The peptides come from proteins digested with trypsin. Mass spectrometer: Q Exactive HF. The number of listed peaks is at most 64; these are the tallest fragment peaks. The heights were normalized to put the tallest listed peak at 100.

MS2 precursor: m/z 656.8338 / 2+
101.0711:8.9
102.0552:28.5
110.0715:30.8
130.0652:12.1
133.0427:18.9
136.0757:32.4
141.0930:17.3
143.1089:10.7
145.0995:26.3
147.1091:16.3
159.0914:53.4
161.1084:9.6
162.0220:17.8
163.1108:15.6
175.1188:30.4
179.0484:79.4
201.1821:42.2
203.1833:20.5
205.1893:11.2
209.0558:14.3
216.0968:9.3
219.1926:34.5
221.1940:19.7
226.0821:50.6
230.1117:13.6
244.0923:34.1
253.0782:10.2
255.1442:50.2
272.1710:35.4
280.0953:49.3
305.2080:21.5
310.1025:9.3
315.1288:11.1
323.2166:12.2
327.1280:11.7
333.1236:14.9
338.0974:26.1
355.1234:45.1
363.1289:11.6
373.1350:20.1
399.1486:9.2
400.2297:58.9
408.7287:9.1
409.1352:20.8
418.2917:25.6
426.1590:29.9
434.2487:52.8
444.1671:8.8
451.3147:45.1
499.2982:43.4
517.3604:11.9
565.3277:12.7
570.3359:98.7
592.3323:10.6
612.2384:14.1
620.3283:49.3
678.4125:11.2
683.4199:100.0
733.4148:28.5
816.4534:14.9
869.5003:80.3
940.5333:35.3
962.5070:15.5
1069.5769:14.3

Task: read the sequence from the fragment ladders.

The precursor ion (m/z 656.8338, charge 2+) has a neutral mass of 1311.653 Da.

y series read C-terminus first; origin at water plus a proton (19.018):
y1 175.1188: +156.1010 = R
y2 272.1710: +97.0522 = P
y? 400.2297: +128.0587 = possibly Q, or A + G (order not shown)
y? 499.2982: +99.0685 = V
y? 570.3359: +71.0377 = A
y? 683.4199: +113.0840 = L/I
y? 869.5003: +186.0804 = W
y? 940.5333: +71.0330 = A
y? 1069.5769: +129.0436 = E
What remains between the final y ion and the whole peptide (MH+)? 243.08 = possibly D + Q, or E + N, or G + W (order not shown)

Reading from the N-terminal end, the b series starts at a proton (1.007):
b2 244.0923: +243.0850 = possibly D + Q, or E + N, or G + W (order not shown)
b3 373.1350: +129.0427 = E
b4 444.1671: +71.0321 = A

So far the sequence reads (243.0850 Da)EAWLAV(128.0587 Da)PR, with masses in place of the unread parts. I and L are not distinguished.

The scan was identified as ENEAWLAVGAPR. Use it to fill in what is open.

243.0850: EN, 243.086 by calculation
128.0587: GA, 128.059 by calculation
Calculated mass 1311.657 Da; observed 1311.653 Da.

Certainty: confident
Peak labels:
a_1: 102.0552
imm(W): 159.0914
y_1: 175.1188
a_2: 216.0968
b_2-18: 226.0821
b_2: 244.0923
y_2-17: 255.1442
y_2: 272.1710
int(NEA): 315.1288
b_3-18: 355.1234
b_3: 373.1350
y_4: 400.2297
b_4-18: 426.1590
b_4: 444.1671
y_5: 499.2982
y_6: 570.3359
b_5-18: 612.2384
y_7: 683.4199
y_8: 869.5003
y_9: 940.5333
y_10: 1069.5769